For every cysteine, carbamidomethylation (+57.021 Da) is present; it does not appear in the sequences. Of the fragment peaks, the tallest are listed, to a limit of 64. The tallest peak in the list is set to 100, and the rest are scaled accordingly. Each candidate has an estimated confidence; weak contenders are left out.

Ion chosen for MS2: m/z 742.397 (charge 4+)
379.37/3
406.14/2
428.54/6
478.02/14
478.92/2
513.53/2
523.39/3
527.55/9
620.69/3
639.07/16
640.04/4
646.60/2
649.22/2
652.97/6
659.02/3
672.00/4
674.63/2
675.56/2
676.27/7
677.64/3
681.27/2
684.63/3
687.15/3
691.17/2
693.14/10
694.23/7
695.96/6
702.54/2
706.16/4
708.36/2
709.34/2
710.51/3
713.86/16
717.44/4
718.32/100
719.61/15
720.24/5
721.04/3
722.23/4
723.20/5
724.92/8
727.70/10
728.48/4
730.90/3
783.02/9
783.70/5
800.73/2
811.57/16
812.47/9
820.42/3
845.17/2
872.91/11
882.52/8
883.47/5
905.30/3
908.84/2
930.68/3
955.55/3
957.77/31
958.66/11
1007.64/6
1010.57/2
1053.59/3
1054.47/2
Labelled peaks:
  811.57 y7
  882.52 y8
  1010.57 y9
  957.77 y18++
  639.07 y18+++
  783.02 y22+++
  1053.59 b9
  527.55 b9++
  724.92 b13++
  872.91 b16++
  523.39 b5-H3PO4
  955.55 b9-H3PO4
  812.47 y7 M+1
  883.47 y8 M+1
  1054.47 b9 M+1
Matches: {"RPAS(ph)EPHVVPQAVKPAVIQAPSETHIK": "99%"}
Calculated mass: 2965.5539 Da | Cleavages seen: 7 of 26 | Source protein: Titin (Ttn, A2ASS6) | Protein positions: 753-779 | Protein's organism: Mus musculus | Observed mass: 2965.559 Da

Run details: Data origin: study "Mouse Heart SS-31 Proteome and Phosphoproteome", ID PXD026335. The sample is from Mus musculus. Cleavage enzyme: trypsin. The experiment used CID for fragmentation. The fragment scans are low resolution (about ±0.5 m/z).